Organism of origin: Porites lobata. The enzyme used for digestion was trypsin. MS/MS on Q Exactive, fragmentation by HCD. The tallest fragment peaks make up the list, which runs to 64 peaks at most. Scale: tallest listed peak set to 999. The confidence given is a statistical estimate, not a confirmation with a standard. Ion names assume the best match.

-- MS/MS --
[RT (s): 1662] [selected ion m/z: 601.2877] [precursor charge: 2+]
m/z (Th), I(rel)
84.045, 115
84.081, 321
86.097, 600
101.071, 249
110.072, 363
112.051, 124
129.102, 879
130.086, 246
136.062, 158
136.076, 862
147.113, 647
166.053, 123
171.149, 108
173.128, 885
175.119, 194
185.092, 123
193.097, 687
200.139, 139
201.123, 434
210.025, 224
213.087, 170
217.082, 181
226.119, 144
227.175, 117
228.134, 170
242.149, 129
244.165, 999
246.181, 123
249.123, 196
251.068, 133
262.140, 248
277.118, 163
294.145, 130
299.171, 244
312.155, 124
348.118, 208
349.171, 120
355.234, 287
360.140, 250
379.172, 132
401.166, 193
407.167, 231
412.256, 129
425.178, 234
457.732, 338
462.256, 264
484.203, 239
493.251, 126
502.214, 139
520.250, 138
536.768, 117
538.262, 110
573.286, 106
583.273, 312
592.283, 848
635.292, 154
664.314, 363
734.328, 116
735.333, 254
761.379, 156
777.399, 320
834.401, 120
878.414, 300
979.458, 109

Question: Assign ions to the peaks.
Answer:
mz,ion
147.113,y1
262.140,y2
349.171,y3
462.256,y4
664.314,y6
777.399,y7
457.732,y8++
493.251,y9++
536.768,y10++
217.082,b2
425.178,b4
538.262,b5
129.102,y1-H2O
130.086,y1-NH3
407.167,b4-H2O
520.250,b5-H2O
592.283,parent-H2O++
84.045,imm(E-H2O)
84.081,imm(K-NH3)
86.097,imm(L/I)
110.072,imm(H)

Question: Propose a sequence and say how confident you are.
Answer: ESAHISDLSDK 99%